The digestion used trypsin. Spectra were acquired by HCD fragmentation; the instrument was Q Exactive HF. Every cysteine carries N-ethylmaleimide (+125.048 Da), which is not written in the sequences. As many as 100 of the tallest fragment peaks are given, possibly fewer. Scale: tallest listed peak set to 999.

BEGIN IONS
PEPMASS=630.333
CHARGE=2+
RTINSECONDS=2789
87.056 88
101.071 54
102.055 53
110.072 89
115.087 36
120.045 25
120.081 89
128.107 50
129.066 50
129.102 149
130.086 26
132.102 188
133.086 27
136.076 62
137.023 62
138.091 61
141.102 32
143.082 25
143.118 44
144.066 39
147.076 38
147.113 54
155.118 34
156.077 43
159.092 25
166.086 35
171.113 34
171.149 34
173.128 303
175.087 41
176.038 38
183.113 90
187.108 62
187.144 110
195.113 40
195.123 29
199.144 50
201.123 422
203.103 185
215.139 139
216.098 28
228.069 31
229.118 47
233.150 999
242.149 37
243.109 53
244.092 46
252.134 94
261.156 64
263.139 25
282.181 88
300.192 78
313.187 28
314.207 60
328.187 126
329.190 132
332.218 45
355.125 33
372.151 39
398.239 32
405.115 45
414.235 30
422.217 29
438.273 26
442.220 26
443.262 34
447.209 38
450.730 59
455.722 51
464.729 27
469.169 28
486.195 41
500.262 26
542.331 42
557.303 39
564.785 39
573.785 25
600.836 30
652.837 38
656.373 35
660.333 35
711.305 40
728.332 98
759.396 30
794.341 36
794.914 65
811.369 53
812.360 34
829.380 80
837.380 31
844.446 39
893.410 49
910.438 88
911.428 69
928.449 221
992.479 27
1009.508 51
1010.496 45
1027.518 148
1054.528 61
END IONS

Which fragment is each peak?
{"132.10": "y1 +L", "233.15": "y2 +T", "332.22": "y3 +V", "129.07": "b2 +AG", "243.11": "b3 +N", "372.15": "b4 +E", "486.20": "b5 +N", "728.33": "b6 +K[+114.0429]", "829.38": "b7 +T", "928.45": "b8 +V", "464.73": "b8++", "1027.52": "b9 +V", "564.79": "b10++ +T", "215.14": "y2-H2O", "314.21": "y3-H2O", "557.30": "y9-H2O++", "355.13": "b4-NH3", "469.17": "b5-NH3", "711.31": "b6-NH3", "811.37": "b7-H2O", "812.36": "b7-NH3", "910.44": "b8-H2O", "911.43": "b8-NH3", "455.72": "b8-H2O++", "1009.51": "b9-H2O", "1010.50": "b9-NH3", "101.07": "a2", "282.18": "int TVV-H2O", "300.19": "int TVV", "443.26": "int K[+114.0429]TV", "542.33": "int K[+114.0429]TVV", "87.06": "imm N", "102.06": "imm E"}

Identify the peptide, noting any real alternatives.
AGNENK[+114.0429]TVVTL
Posterior probability: 0.99

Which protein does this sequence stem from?
Large ribosomal subunit protein eL18 (rpl-18, O45946), residues 73 to 83.

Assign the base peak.
That peak, m/z 233.150, is y2: the last 2 residues (TL), charge 1+.

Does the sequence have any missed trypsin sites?
None.

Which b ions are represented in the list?
b2, b3, b4, b5, b6, b7, b8, b9 and b10.